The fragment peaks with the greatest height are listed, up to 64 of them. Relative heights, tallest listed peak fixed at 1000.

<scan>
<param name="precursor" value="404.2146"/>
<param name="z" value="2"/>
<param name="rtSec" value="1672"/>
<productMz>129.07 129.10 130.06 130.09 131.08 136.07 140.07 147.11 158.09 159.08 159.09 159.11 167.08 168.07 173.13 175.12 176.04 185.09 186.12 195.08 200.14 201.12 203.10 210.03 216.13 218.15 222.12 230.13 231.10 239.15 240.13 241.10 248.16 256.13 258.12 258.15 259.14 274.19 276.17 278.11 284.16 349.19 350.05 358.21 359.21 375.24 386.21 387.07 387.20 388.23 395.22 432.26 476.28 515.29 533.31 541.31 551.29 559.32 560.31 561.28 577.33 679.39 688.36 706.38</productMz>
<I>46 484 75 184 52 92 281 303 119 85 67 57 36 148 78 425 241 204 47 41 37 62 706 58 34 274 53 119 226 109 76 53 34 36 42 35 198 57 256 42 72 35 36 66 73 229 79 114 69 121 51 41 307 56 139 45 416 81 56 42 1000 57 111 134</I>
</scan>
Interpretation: TETTVTR
Certainty: near certain, 99%
Runners-up: n/a
Molecular formula: C32H58N10O14
Precursor mass error: +1.5 ppm
Intensity explained: 46%
Backbone bonds with an ion: 6 of 6
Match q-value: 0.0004
Protein match: HCLS1-associated protein X-1 (HAX1, O00165)
Location: 236-242
Species: Homo sapiens
Measured neutral mass: 806.415 Da
Residues the ladder does not order: none
Ions assigned: 158.09 = y1-NH3; 173.13 = int TV-CO; 175.12 = y1; 201.12 = int TV; 203.10 = a2; 230.13 = y4-NH3^2+; 231.10 = b2; 259.14 = y2-NH3; 276.17 = y2; 358.21 = y3-NH3; 375.24 = y3; 476.28 = y4; 559.32 = y5-H2O; 560.31 = y5-NH3; 577.33 = y5; 688.36 = y6-H2O; 706.38 = y6

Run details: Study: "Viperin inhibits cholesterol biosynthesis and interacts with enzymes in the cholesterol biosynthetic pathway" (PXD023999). The biological material was derived from Homo sapiens. Recorded for this sample: strain: HEK293T; material: cells; genotype: 3x-FLAG-viperin overexpression; treatment: anti-FLAG pull-down; extract: anti-FLAG immunoprecipitation. Proteins were subjected to digestion with trypsin. The instrument in this experiment was Orbitrap Fusion; ions were fragmented by HCD.